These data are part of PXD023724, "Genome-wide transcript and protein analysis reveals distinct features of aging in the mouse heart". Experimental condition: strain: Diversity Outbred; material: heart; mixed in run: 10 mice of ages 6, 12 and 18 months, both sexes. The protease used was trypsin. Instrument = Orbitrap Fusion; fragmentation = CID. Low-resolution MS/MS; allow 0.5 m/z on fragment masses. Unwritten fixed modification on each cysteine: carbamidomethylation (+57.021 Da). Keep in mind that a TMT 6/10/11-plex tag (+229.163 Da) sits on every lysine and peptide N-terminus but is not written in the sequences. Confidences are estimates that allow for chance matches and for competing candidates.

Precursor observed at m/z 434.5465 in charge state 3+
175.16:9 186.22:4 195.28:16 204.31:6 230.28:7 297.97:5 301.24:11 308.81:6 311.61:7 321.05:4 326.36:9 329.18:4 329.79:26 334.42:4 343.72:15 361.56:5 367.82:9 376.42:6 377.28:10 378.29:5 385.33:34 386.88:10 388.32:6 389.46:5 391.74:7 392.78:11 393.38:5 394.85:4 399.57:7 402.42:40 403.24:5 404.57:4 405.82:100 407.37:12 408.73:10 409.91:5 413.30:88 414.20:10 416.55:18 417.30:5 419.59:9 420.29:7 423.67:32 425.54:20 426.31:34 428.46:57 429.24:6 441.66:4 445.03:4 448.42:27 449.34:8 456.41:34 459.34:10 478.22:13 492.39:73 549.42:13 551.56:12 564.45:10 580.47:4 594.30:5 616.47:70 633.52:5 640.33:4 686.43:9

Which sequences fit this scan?
* M[Oxidation]DGHCAPLR - 0.99

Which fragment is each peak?
y1: 175.16
y5++: 308.81
b4++: 343.72
b1 or y6++: 377.28
y3: 385.33
y7++: 405.82
b5++: 423.67
y4: 456.41
b6++: 459.34
b2: 492.39
b3: 549.42
b8++: 564.45
y5: 616.47
b4: 686.43

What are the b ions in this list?
b2, b3, b4, b5, b6 and b8.

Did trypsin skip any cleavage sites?
Zero.

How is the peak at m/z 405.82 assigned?
The ion at m/z 405.82 is y7++, corresponding to the last 7 residues (GHCAPLR), charge 2+.

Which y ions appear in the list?
y1, y3, y4, y5 and y7.